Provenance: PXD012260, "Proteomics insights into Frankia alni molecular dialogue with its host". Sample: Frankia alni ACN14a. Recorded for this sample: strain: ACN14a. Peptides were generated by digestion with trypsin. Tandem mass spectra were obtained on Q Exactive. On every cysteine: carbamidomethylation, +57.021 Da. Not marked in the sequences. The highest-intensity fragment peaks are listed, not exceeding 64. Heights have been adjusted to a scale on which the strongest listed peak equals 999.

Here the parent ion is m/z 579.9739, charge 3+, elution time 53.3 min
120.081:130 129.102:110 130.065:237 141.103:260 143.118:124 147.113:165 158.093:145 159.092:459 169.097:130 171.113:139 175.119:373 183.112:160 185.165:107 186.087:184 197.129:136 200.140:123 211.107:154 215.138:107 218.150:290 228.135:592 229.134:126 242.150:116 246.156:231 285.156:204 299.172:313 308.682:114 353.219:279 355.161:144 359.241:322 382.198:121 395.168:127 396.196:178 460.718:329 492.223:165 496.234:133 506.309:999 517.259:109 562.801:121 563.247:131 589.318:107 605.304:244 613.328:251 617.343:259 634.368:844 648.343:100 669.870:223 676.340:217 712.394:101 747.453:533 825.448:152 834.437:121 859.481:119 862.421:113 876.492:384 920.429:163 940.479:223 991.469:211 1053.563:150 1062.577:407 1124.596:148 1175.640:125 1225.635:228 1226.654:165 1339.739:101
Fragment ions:
175.119 → y1 +R
246.156 → y2 +A
359.241 → y3 +I
506.309 → y4 +F
634.368 → y5 +Q
747.453 → y6 +L
876.492 → y7 +E
1062.577 → y8 +W
1175.640 → y9 +L
169.097 → b2 +AP
676.340 → b6
862.421 → b7 +W
991.469 → b8 +E
496.234 → b8^2
158.093 → y1-17
617.343 → y5-17
648.343 → y10-17^2
141.103 → a2
242.150 → int LQ
355.161 → int PEQ
395.168 → int EQH
492.223 → int PEQH
605.304 → int PEQHL
120.081 → Imm-F
159.092 → Imm-W
Call: APEQHLWELQFIAR
Confidence in the match: very strong, 99%
Elemental formula: C81H120N22O21
Mass error: +0.0 ppm
From protein: Carnitine O-acetyltransferase (FRAAL1805, Q0RPS4)
Protein positions: 502-515
Organism: Frankia alni
Neutral mass: 1736.900 Da
Likely interfering peptide: INAVITALDHVELEAK/3 at m/z 579.32, with y1 147.113, y2 218.150, b2 228.135, b3 299.172, y5 589.318, y7 825.448, y8 940.479, y9 1053.563, y10 1124.596, y11 1225.635